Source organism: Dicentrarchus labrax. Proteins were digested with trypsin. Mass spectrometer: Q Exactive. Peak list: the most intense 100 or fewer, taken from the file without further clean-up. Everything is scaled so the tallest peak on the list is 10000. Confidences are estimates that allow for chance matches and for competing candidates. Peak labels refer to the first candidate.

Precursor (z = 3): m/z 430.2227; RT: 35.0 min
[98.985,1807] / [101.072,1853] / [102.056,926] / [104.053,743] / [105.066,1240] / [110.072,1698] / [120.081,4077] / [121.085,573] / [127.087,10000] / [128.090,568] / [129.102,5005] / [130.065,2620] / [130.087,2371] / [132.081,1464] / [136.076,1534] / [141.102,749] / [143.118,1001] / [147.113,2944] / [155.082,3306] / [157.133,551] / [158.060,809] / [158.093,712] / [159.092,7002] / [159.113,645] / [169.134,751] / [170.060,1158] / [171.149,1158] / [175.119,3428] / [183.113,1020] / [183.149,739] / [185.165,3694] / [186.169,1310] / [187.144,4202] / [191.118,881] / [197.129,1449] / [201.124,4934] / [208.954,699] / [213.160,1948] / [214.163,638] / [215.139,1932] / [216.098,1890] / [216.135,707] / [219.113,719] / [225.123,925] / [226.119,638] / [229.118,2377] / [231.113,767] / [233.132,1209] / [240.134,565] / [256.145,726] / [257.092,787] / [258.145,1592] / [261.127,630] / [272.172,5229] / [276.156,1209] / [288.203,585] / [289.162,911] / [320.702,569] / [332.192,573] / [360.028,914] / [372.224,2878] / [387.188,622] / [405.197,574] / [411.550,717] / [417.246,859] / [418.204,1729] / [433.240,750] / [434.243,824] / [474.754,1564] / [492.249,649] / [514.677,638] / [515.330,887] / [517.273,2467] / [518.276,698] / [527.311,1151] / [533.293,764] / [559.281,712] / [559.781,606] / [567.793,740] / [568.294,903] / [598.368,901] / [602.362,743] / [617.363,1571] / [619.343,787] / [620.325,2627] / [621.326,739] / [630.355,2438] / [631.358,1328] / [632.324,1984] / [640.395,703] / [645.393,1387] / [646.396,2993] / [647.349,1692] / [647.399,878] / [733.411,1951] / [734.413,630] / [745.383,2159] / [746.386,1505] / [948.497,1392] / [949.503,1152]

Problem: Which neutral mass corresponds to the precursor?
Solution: 1287.646 Da, found by subtracting 1.00728 from the m/z and multiplying the difference by 3.

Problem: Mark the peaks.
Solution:
y1 +K 147.113
y2 +E 276.156
y3 +E 405.197
y4 +K 533.293
y5 +S 620.325
y6 +L 733.411
y8 +SQ 948.497
y8^2 474.754
y9^2 +W 567.793
b2 +GP 155.082
y1-H2O 129.102
y1-NH3 130.087
y2-H2O 258.145
y3-H2O 387.188
y9-NH3^2 559.281
a2 127.087
imm. Q 101.072
imm. E 102.056
imm. W 159.092
a2 iso1 128.090
y9-NH3^2 iso1 559.781
y9^2 iso1 568.294
y5 iso1 621.326
y6 iso1 734.413
y8 iso1 949.503

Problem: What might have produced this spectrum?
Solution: GPWSQLSKEEK
Probability correct: 99%
Close rivals: none found

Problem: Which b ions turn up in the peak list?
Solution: b2.

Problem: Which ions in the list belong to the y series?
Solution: y1, y2, y3, y4, y5, y6, y8 and y9.

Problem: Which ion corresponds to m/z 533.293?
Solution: m/z 533.293 represents y4, namely the last 4 residues (KEEK), charge 1+.

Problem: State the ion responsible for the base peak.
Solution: It is a2 at m/z 127.087: the first 2 residues (GP), charge 1+, minus CO.